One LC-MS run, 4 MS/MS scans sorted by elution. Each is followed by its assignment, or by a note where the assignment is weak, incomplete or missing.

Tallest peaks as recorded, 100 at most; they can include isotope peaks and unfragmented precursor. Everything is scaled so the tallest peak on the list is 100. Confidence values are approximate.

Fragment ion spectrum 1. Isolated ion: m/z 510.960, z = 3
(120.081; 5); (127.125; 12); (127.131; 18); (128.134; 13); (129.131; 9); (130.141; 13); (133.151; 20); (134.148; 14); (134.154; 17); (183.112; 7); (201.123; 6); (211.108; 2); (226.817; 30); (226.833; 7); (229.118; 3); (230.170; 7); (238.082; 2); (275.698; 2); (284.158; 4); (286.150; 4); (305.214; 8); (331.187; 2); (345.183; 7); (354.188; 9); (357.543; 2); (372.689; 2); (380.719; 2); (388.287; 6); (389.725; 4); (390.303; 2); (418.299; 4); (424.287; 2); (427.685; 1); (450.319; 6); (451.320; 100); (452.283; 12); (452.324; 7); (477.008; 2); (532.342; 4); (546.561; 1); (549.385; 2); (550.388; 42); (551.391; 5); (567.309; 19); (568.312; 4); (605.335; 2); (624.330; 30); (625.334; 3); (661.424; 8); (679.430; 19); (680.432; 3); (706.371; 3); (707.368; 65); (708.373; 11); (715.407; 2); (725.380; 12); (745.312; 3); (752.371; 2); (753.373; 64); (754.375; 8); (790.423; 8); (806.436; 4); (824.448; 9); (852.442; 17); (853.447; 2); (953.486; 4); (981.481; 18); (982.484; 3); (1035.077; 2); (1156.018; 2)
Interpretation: (tmtpro)-FDGT(fo)VEVK(tmtpro), likely, 75%; anything else, long shot, 25%
Peak assignments: imm(F) (120.081), reporter (127.125), reporter (127.131), reporter (128.134), reporter (129.131), reporter (130.141), reporter (133.151), reporter (134.148), reporter (134.154), internal T(fo)V-CO (201.123), internal T(fo)V-H2O (211.108), internal T(fo)V (229.118), y2²⁺ (275.698), cleaved tag (305.214), a1 (424.287), y1 (451.320), b1 (452.283), y1 isotope (452.324), y2 (550.388), y2 isotope (551.391), b2 (567.309), b2 isotope (568.312), b3 (624.330), b3 isotope (625.334), y3-H2O (661.424), y3 (679.430), y3 isotope (680.432), a4 (725.380), b4 (753.373), b4 isotope (754.375), a5 (824.448), b5 (852.442), b5 isotope (853.447), a6 (953.486), b6 (981.481), b6 isotope (982.484)

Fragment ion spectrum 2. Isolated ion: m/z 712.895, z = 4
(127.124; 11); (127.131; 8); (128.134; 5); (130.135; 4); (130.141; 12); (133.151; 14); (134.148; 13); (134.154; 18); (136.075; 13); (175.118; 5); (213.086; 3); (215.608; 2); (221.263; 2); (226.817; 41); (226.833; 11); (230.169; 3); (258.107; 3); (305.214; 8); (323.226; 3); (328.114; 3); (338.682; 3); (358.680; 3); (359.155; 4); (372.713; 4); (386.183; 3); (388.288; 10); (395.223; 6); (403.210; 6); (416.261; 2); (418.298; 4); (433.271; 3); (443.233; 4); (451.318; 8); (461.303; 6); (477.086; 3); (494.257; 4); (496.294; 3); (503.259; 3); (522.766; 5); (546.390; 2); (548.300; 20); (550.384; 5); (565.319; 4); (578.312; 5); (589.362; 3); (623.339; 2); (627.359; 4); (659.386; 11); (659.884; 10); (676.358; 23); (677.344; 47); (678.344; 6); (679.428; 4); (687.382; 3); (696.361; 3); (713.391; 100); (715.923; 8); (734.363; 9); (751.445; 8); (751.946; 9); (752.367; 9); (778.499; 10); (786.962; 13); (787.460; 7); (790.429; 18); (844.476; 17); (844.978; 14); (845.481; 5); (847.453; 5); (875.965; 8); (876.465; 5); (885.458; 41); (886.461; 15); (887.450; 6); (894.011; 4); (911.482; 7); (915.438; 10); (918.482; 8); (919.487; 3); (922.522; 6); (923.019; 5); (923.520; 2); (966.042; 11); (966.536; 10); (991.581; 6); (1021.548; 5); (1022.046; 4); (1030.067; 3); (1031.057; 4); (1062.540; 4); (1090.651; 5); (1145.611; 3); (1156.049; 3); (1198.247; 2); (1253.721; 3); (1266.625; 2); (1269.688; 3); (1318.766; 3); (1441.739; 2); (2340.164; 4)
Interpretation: (tmtpro)-AGDQ(deam)IQSGVDAAIK(tmtpro)PGNTLPMR, toss-up, 60%; (tmtpro)-AGDQIQ(deam)SGVDAAIK(tmtpro)PGNTLPMR, long shot, 20%; anything else, long shot, 20%
Positional isomers that this scan does not fully resolve.
Peak assignments, assuming the first: reporter (127.124), reporter (127.131), reporter (128.134), reporter (130.135), reporter (130.141), reporter (133.151), reporter (134.148), reporter (134.154), y1 (175.118), internal DAA (258.107), cleaved tag (305.214), internal SGVD (359.155), y3-NH3 (386.183), y3 (403.210), b2 (433.271), y8²⁺ (443.233), internal IK(tmtpro) (546.390), b3 (548.300), y9²⁺ (659.386), y9²⁺ isotope (659.884), b4 (677.344), b4 isotope (678.344), y10²⁺ (715.923), y11²⁺ (751.445), y11²⁺ isotope (751.946), y12²⁺ (786.962), y12²⁺ isotope (787.460), b5 (790.429), y13²⁺ (844.476), y13²⁺ isotope (844.978), y13²⁺ 2nd isotope (845.481), y8 (885.458), y8 isotope (886.461), y14²⁺ (894.011), b6 (918.482), b6 isotope (919.487), y15²⁺ (922.522), y15²⁺ isotope (923.019), y15²⁺ 2nd isotope (923.520), y16²⁺ (966.042), y16²⁺ isotope (966.536), y17-NH3²⁺ (1021.548), y17-NH3²⁺ isotope (1022.046), y17²⁺ (1030.067), b8 (1062.540)

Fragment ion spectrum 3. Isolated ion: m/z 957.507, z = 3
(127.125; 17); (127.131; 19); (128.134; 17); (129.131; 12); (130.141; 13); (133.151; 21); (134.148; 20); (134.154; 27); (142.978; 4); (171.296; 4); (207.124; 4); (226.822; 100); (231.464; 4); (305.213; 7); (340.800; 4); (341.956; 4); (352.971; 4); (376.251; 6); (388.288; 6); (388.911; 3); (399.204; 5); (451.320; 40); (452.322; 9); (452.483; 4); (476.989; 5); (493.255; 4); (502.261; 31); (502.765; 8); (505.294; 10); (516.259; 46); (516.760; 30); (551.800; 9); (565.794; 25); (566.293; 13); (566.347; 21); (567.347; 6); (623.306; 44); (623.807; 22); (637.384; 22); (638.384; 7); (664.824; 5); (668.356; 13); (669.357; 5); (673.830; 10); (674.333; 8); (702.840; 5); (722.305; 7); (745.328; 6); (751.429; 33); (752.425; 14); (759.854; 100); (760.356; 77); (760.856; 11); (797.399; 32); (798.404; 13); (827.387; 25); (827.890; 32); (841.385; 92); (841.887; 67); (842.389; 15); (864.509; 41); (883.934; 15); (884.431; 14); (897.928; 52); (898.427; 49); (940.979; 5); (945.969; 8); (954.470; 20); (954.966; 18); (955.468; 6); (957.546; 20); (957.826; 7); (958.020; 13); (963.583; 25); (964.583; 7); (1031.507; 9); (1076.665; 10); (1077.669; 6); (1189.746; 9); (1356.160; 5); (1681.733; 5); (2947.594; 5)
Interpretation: (tmtpro)-AEYT(fo)PHVDTGDYIIVLNADK(tmtpro), very likely, 90%
Modified residues: a TMTpro tag on the N-terminus, formylation on T4 and a TMTpro tag on K20
Matched intensity: 75%
Backbone bonds with an ion: 17 of 19
Peak assignments: reporter (127.125), reporter (127.131), reporter (128.134), reporter (129.131), reporter (130.141), reporter (133.151), reporter (134.148), reporter (134.154), cleaved tag (305.213), b1 (376.251), y1 (451.320), y1 isotope (452.322), b2 (505.294), b6²⁺ (516.259), b6²⁺ isotope (516.760), b7²⁺ (565.794), b7²⁺ isotope (566.293), y2 (566.347), y2 isotope (567.347), b8²⁺ (623.306), b8²⁺ isotope (623.807), y3 (637.384), y3 isotope (638.384), b9-H2O²⁺ (664.824), b3 (668.356), b3 isotope (669.357), b9²⁺ (673.830), b9²⁺ isotope (674.333), y4 (751.429), b11²⁺ (759.854), b11²⁺ isotope (760.356), b11²⁺ 2nd isotope (760.856), b4 (797.399), b4 isotope (798.404), b12²⁺ (841.385), b12²⁺ isotope (841.887), b12²⁺ 2nd isotope (842.389), y5 (864.509), b13²⁺ (897.928), b13²⁺ isotope (898.427), b14²⁺ (954.470), b14²⁺ isotope (954.966), b14²⁺ 2nd isotope (955.468), y6 (963.583), y6 isotope (964.583), b6 (1031.507), y7 (1076.665), y7 isotope (1077.669), y8 (1189.746)

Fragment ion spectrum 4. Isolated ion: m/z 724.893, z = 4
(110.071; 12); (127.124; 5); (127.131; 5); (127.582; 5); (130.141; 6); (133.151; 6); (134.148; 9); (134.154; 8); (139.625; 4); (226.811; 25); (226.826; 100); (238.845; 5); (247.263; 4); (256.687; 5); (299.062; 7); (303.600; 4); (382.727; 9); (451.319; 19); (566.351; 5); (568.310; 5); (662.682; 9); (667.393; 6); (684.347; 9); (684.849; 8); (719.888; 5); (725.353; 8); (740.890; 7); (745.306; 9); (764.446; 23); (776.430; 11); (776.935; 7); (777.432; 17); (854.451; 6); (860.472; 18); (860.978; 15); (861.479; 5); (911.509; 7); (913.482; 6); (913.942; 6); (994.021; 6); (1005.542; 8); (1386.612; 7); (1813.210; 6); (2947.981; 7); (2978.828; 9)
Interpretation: (tmtpro)-TLEEVEAINLLPAHEFPTDK(tmtpro) with a sodium ion in place of a proton (+21.982 Da); the site is not settled, very likely, 90%
Peak assignments: imm(H) (110.071), reporter (127.124), reporter (127.131), reporter (130.141), reporter (133.151), reporter (134.148), reporter (134.154), y4²⁺ (382.727), y1 (451.319), y2 (566.351), y3 (667.393), y9²⁺ (684.347), y9²⁺ isotope (684.849), y10²⁺ (740.890), y4 (764.446), b4 (777.432), y12²⁺ (854.451), y5 (911.509), b6 (1005.542)

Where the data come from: The protease here was trypsin. The spectra were recorded on Orbitrap Fusion Lumos.